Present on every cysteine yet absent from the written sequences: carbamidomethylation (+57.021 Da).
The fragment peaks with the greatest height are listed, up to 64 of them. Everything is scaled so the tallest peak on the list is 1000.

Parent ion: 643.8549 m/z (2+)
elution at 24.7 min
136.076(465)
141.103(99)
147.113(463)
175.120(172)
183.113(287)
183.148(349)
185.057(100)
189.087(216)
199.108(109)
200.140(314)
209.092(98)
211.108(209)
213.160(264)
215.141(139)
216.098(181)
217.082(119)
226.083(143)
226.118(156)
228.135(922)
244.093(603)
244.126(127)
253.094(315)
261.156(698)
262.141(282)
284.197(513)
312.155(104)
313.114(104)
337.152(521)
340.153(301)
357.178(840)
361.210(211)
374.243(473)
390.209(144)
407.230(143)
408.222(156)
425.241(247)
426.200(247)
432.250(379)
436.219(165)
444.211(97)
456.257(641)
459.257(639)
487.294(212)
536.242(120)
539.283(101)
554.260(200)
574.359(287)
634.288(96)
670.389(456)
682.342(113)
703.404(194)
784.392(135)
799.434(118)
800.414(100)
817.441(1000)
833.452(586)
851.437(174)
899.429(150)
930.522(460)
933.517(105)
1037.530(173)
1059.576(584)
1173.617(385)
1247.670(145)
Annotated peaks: 147.113 [y1]; 189.087 [internal-ES-CO]; 200.140 [a2]; 211.108 [b2-NH3]; 216.098 [internal-NE-CO]; 217.082 [internal-ES]; 226.083 [internal-NE-H2O]; 228.135 [b2]; 244.093 [internal-NE]; 244.126 [y2-NH3]; 261.156 [y2]; 340.153 [b3-NH3]; 357.178 [b3]; 374.243 [y3]; 444.211 [internal-INES]; 574.359 [y5]; 703.404 [y6]; 799.434 [y7-H2O]; 800.414 [y7-NH3]; 817.441 [y7]; 930.522 [y8]; 1059.576 [y9]; 1173.617 [y10]
Assignment: INEINESIINK
Match probability: 99%
Molecular formula: C55H95N15O20 | Theoretical neutral mass: 1285.6878 Da | Precursor mass error: +5.8 ppm | Explained intensity: 47% | Bonds covered: 9 of 10 | Residues the ladder does not order: S7-I8

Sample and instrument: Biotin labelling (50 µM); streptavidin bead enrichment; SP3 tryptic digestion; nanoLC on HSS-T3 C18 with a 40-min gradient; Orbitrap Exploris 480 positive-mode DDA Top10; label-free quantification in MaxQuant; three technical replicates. Sample conditions: organism: Plasmodium falciparum; strain: NF54; extract: streptavidin pull-down of biotinylated proteins; method: nanoLC-MS/MS Orbitrap Exploris 480 DDA positive mode. Cleavage enzyme: trypsin. Fragmentation by HCD.